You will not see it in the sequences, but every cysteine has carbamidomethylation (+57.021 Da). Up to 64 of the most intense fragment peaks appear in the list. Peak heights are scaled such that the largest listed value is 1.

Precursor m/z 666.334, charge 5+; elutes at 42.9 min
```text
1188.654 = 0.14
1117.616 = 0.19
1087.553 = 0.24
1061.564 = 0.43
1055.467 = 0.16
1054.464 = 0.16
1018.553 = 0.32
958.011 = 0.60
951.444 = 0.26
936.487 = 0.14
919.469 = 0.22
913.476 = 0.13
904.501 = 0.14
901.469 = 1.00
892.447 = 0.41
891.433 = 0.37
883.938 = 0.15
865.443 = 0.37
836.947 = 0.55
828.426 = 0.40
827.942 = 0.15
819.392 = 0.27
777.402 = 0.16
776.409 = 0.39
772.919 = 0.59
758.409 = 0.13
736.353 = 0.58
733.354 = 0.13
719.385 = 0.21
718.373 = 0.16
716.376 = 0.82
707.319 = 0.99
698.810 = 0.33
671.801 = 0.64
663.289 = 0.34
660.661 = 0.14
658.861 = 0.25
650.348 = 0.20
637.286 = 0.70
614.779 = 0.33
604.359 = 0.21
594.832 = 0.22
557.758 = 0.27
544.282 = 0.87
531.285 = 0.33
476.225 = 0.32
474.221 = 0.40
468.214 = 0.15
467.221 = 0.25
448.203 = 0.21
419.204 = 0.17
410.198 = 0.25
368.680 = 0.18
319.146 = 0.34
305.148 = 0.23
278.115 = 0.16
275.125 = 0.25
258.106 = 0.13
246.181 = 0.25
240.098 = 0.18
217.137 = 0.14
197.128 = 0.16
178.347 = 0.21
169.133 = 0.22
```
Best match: HHQAYVTNYNNALEQLDQAVNKGDASTVVK
Reliability: 99%
PTMs: none
Molecular formula: C143H223N43O49
Calculated monoisotopic mass: 3326.6280 Da
Backbone bonds with an ion: 21 of 29
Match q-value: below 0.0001
Precursor neutral mass: 3326.634 Da
Residues the ladder does not order: Q3-A4, G23-V28, V29-K30
Fragment assignments:
```text
1188.654 = 0.14 (y12)
1117.616 = 0.19 (y11)
1087.553 = 0.24 (unknown)
1061.564 = 0.43 (unknown)
1055.467 = 0.16 (unknown)
1054.464 = 0.16 (unknown)
1018.553 = 0.32 (y10)
958.011 = 0.60 (y18 2+)
951.444 = 0.26 (b8)
936.487 = 0.14 (unknown)
919.469 = 0.22 (unknown)
913.476 = 0.13 (unknown)
904.501 = 0.14 (y9)
901.469 = 1.00 (y17 2+)
892.447 = 0.41 (unknown)
891.433 = 0.37 (unknown)
883.938 = 0.15 (unknown)
865.443 = 0.37 (unknown)
836.947 = 0.55 (y16 2+)
828.426 = 0.40 (y16-NH3 2+)
827.942 = 0.15 (y16-H2O 2+)
819.392 = 0.27 (b7-H2O)
777.402 = 0.16 (unknown)
776.409 = 0.39 (y8)
772.919 = 0.59 (y15 2+)
758.409 = 0.13 (y8-H2O)
736.353 = 0.58 (b6)
733.354 = 0.13 (unknown)
719.385 = 0.21 (unknown)
718.373 = 0.16 (unknown)
716.376 = 0.82 (y14 2+)
707.319 = 0.99 (b12 2+)
698.810 = 0.33 (b12-NH3 2+)
671.801 = 0.64 (b11 2+)
663.289 = 0.34 (b11-NH3 2+)
660.661 = 0.14 (unknown)
658.861 = 0.25 (y13 2+)
650.348 = 0.20 (y13-NH3 2+)
637.286 = 0.70 (b5)
614.779 = 0.33 (b10 2+)
604.359 = 0.21 (unknown)
594.832 = 0.22 (y12 2+)
557.758 = 0.27 (b9 2+)
544.282 = 0.87 (unknown)
531.285 = 0.33 (unknown)
476.225 = 0.32 (b8 2+)
474.221 = 0.40 (b4)
468.214 = 0.15 (unknown)
467.221 = 0.25 (b8-H2O 2+)
448.203 = 0.21 (b11 3+)
419.204 = 0.17 (b7 2+)
410.198 = 0.25 (b7-H2O 2+)
368.680 = 0.18 (b6 2+)
319.146 = 0.34 (b5 2+)
305.148 = 0.23 (unknown)
278.115 = 0.16 (int NY)
275.125 = 0.25 (b2)
258.106 = 0.13 (int EQ)
246.181 = 0.25 (y2)
240.098 = 0.18 (int EQ-H2O)
217.137 = 0.14 (unknown)
197.128 = 0.16 (unknown)
178.347 = 0.21 (unknown)
169.133 = 0.22 (unknown)
```

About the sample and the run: Organism(s): Arabidopsis thaliana. Recorded for this sample: material: whole seedlings; time: 11 days old. Digest: trypsin. Precursors were fragmented using HCD; instrument: Orbitrap Fusion Lumos.